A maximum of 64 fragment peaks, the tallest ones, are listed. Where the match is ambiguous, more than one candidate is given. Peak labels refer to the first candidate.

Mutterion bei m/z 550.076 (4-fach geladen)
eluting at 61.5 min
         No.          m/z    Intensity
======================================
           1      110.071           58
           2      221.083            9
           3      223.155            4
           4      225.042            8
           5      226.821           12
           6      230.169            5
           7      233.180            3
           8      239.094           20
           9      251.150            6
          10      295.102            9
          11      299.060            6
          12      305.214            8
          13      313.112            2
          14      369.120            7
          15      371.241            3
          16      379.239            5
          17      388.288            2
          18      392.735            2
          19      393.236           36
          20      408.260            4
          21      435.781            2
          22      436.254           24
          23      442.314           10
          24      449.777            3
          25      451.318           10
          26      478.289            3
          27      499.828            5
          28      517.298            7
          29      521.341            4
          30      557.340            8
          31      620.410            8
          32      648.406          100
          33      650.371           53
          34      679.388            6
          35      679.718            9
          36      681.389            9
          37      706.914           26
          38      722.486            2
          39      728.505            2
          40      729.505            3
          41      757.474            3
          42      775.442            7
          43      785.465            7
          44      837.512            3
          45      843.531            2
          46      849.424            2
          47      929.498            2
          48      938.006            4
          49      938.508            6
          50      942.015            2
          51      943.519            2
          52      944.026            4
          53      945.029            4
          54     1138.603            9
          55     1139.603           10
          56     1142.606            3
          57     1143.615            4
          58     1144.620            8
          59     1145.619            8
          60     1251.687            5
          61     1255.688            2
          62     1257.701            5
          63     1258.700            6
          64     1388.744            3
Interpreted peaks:
451.32	y1
442.31	y2++
499.83	y3++
557.34	y4++
650.37	y6++
706.91	y7++
775.44	y8++
517.30	y8+++
436.25	b1
648.41	b3
785.47	b4
393.24	b4++
449.78	b5++
478.29	b6++
408.26	a1
521.34	a2
620.41	a3
757.47	a4
223.16	int HL-CO
251.15	int HL
110.07	immonium H
305.21	whole tag
Sequence: (tmtpro)-MLVHLGEDDK(tmtpro)K(tmtpro)
Probability: 99%
Molecular formula: C79[13C]21H168N18[15N]6O27S
Monoisotopic mass: 2196.2758 Da
Cleavages seen: 9 of 10
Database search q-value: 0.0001
Neutral mass: 2196.275 Da

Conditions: Protein cleavage by trypsin. Mass spectrometer: Orbitrap Fusion Lumos.